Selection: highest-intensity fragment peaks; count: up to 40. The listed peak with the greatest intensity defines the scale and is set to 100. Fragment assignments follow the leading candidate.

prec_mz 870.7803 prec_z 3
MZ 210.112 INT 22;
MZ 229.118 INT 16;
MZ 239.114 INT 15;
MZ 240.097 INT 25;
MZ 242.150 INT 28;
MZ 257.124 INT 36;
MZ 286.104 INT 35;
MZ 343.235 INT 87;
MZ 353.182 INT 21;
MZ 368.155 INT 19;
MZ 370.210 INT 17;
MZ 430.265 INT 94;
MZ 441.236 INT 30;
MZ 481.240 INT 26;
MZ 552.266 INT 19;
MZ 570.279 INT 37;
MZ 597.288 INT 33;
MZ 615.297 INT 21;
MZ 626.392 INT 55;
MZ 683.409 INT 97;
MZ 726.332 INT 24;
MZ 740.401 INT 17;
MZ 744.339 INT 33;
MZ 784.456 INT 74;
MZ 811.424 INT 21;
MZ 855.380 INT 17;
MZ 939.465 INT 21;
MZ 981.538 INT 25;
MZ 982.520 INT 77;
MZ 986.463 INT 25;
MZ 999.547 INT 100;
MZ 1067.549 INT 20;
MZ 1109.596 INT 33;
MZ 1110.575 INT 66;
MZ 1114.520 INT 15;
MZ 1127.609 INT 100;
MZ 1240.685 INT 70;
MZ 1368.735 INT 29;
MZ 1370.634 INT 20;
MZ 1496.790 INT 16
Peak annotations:
y3+ +PVK 343.235
y4+ +S 430.265
y6+ +PV 626.392
y7+ +G 683.409
y8+ +T 784.456
y10+ +QS 999.547
y11+ +Q 1127.609
y12+ +L 1240.685
y13+ +Q 1368.735
y14+ +Q 1496.790
b6+ 615.297
b7+ +E 744.339
b9+ +EL 986.463
b10+ +Q 1114.520
b12+ +QQ 1370.634
y10-H2O+ 981.538
y10-NH3+ 982.520
y11-H2O+ 1109.596
y11-NH3+ 1110.575
y14-NH3++ 740.401
b3-H2O+ 286.104
b6-H2O+ 597.288
b7-H2O+ 726.332
b8-H2O+ 855.380
int. LQ 242.150
int. QQ 257.124
int. LQQ 370.210
int. EPTL 441.236
int. PTLEE 570.279
Putative peptide: SSEPTLEELQQQLQQSTGPVSPVK
Certainty: firm, 99%
Next best: none
Elemental formula: C111H184N30O42; Monoisotopic mass: 2609.3184 Da; Mass error: +0.2 ppm; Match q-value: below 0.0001; Precursor neutral mass: 2609.319 Da

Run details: The analysed material came from Sordaria macrospora. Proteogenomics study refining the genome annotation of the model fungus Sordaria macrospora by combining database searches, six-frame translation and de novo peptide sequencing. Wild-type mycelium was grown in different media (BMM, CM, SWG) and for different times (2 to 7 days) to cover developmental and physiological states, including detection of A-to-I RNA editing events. The digesting enzyme was trypsin.